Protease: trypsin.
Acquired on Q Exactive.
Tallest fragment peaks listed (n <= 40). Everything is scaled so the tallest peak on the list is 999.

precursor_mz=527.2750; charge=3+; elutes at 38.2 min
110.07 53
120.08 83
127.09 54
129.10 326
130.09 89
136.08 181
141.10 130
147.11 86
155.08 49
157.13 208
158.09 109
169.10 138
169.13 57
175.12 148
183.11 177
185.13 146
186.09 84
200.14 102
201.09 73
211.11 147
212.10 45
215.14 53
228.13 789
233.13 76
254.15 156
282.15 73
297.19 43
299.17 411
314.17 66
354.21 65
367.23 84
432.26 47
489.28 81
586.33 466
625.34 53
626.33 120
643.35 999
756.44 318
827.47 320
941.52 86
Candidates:
1. LAEIPAYM[Oxidation]VDDAKK - low
Peak annotations: y1-H2O at 129.10, a2 at 157.13, immonium Y at 136.08, b2 at 185.13, y1-NH3 at 130.09, y1 at 147.11, b3 at 314.17
Likely co-fragmented peptide: LNALGPGGLSR (2+, m/z 527.81): y1 at 175.12, b2 at 228.13, b3 at 299.17, y4 at 432.26, y5 at 489.28, y6 at 586.33, y7 at 643.35, y8 at 756.44, y9 at 827.47, y10 at 941.52